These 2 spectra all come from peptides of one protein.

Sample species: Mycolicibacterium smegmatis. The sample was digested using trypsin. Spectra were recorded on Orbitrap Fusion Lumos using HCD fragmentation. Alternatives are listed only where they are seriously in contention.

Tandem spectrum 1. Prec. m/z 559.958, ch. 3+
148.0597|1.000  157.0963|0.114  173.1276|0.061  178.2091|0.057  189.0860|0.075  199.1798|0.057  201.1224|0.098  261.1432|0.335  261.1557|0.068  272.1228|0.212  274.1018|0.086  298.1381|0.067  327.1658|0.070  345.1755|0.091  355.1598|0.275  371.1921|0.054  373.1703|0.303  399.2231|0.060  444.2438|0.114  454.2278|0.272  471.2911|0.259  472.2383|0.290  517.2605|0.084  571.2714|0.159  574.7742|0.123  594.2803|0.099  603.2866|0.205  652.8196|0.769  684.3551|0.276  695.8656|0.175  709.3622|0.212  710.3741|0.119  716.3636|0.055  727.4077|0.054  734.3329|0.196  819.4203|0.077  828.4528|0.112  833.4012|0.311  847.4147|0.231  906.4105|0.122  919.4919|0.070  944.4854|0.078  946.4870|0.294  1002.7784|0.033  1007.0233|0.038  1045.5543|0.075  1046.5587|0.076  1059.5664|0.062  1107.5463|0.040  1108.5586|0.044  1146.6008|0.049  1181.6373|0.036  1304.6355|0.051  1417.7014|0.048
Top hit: VGDTVVYPHHGAALIE
Confidence: very high
Marked peaks:
ion	m/z
y1+	148.0597
b2+	157.0963
int TV-CO	173.1276
int TV	201.1224
y2+	261.1432
b3+	272.1228
int GDT	274.1018
a4+	345.1755
b4-H2O+	355.1598
b4+	373.1703
a5+	444.2438
b5-H2O+	454.2278
b5+	472.2383
int PHHGAA	571.2714
b13++	652.8196
b14++	709.3622
y7+	710.3741
b7-H2O+	716.3636
y9+	944.4854
y10+	1107.5463
y10+ M+1	1108.5586
b13+	1304.6355

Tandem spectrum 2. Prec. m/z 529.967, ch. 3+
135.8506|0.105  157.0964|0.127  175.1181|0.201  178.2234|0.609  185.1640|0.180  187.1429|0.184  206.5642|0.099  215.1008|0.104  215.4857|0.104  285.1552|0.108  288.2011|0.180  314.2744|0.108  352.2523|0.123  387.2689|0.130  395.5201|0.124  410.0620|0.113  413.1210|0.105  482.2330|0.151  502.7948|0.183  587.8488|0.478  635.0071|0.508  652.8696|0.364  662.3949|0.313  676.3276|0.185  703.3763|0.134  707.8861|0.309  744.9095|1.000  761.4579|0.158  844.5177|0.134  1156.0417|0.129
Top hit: VGQEGLDKVFQVLR
Confidence: very high
Marked peaks:
ion	m/z
b2+	157.0964
y1+	175.1181
b3+	285.1552
y2+	288.2011
y3+	387.2689
y8++	502.7948
y10++	587.8488
y5+	662.3949
y12-NH3++	707.8861
y13++	744.9095
y6+	761.4579

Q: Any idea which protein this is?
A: RNA polymerase-binding transcription factor CarD (carD, A0R561).

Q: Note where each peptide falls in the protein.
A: VGDTVVYPHHGAALIE (5-20), VGQEGLDKVFQVLR (62-75).

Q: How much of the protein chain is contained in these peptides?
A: They cover 30 of 162 residues (19%).